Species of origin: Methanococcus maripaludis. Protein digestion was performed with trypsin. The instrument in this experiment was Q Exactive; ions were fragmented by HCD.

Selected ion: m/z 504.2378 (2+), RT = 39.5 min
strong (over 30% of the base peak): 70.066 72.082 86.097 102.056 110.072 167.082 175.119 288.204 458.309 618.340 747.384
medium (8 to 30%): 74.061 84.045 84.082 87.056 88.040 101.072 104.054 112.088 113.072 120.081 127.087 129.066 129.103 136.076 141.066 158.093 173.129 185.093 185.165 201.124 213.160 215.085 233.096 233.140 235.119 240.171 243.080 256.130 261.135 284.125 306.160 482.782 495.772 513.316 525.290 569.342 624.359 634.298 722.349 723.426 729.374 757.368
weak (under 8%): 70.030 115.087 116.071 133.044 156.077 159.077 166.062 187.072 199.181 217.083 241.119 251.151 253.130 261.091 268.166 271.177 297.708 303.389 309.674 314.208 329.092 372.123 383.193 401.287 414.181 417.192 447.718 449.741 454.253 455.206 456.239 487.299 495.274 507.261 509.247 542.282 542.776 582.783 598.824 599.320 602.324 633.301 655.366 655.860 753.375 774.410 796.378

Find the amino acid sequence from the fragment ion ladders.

The neutral mass of the precursor (m/z 504.2378, 2+) is 1006.461 Da.

y ions read from the C-terminal end; the starting point is water plus a proton (19.018):
y1 175.119: +156.101 = R
y2 288.204: +113.085 = L/I
y3 401.287: +113.083 = L/I
y4 458.309: +57.022 = G
y5 618.340: +160.031 = C(+57.02)
y6 747.384: +129.044 = E
Subtract the last y ion from the whole peptide (MH+): 260.08 = a gap that may be E + M (this step gives no order)

Putting the steps together: <gap 260.08>EC(cam)GLLR. This is not a full sequence. Leu and Ile weigh the same, so both are written L.

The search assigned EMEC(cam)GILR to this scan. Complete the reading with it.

260.08 = EM (calculated 260.083)
Its calculated mass is 1006.458 Da, and the precursor gives 1006.461.

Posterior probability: 99%
Annotation: y1 = 175.12, y2 = 288.20, y3 = 401.29, y4 = 458.31, y5 = 618.34, y5^2+ = 309.67, y6 = 747.38, b2 = 261.09, y1-17 = 158.09, y2-17 = 271.18, y6-18 = 729.37, b2-18 = 243.08, b3-18 = 372.12, a1 = 102.06, a2 = 233.10, immonium E-18 = 84.05, immonium L/I = 86.10, immonium M = 104.05, immonium R-17 = 112.09, immonium C(cam) = 133.04